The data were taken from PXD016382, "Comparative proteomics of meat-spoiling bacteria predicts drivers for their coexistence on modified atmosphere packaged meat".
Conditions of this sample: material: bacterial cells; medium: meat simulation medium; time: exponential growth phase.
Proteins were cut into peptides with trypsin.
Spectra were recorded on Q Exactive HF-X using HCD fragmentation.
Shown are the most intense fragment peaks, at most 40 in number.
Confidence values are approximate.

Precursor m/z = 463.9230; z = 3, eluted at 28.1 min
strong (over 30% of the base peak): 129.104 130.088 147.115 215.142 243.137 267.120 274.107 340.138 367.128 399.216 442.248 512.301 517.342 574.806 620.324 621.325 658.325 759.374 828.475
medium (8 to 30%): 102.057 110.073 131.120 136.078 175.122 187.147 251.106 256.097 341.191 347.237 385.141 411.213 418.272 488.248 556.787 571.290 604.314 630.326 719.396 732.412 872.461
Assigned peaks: y1 175.12, y5 604.31, y6 732.41, y10++ 574.81, y11-NH3++ 630.33
Putative peptide: IQTDSLKEQTAR
Est. probability: 90%
Other possibilities: -
PTMs: none; Chemical formula: C57H100N18O22; Calculated monoisotopic mass: 1388.7260 Da; Intensity explained: 9%; Bonds covered: 4 of 11; Stretches of unproven order: I1-Q2, T3-L6, E8-A11